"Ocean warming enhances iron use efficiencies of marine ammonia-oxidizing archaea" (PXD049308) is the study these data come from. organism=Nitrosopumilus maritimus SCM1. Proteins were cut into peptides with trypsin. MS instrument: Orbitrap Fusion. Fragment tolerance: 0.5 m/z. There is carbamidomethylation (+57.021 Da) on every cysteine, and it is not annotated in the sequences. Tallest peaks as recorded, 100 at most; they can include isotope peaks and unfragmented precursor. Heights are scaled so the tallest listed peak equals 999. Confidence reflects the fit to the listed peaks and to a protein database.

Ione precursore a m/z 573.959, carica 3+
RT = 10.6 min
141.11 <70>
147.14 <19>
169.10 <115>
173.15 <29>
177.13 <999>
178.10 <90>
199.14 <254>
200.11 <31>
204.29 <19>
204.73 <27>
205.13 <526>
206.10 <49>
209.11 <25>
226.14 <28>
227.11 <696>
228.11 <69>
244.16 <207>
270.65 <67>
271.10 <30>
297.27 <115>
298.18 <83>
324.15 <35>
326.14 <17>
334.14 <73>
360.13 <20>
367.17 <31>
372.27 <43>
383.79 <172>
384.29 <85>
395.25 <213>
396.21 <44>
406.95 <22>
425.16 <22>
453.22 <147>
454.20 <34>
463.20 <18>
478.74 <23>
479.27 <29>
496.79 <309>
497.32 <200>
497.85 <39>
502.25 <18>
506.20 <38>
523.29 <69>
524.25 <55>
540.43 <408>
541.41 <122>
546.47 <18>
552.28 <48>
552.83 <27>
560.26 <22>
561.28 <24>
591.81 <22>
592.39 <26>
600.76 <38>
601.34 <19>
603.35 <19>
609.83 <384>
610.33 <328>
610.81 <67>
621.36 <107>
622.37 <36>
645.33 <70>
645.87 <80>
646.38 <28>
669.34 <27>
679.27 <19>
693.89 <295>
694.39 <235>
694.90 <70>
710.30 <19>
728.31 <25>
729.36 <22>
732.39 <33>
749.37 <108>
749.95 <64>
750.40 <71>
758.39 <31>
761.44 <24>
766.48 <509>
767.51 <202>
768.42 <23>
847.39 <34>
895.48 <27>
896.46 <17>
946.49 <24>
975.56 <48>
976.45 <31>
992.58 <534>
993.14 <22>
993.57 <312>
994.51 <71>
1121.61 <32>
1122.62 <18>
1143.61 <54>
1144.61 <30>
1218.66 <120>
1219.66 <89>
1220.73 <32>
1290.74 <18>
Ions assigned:
y1 +K 147.14
y2 +P 244.16
y3 +K 372.27
y5 +PA 540.43
y6 +E 669.34
y7 +P 766.48
y7(2+) 383.79
y8 +E 895.48
y9 +P 992.58
y9(2+) 496.79
y10 +E 1121.61
y10(2+) 561.28
y11 +P 1218.66
y11(2+) 609.83
y12(2+) +A 645.33
y13(2+) +P 693.89
y14(2+) +E 758.39
b2 +GF 205.13
b3 +E 334.14
b5 +PA 502.25
b7 +PE 728.31
y2-H2O 226.14
y9-NH3 975.56
a2 177.13
y14-H2O(2+) or y7-NH3 749.37
y5 iso1 541.41
y7 iso1 767.51
y8 iso1 896.46
y9-NH3 iso1 976.45
y10 iso1 1122.62
y11 iso1 1219.66
Proposed sequence: GFEPAPEPEPEPAKPK
Confidence: firm
Modifications: none
Elemental formula: C79H118N18O25
Explained intensity: 53%
Backbone bonds with an ion: 13 of 15
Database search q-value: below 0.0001
Protein: Trans-sialidase (Nmar_0559, A9A242)
Observed mass: 1718.855 Da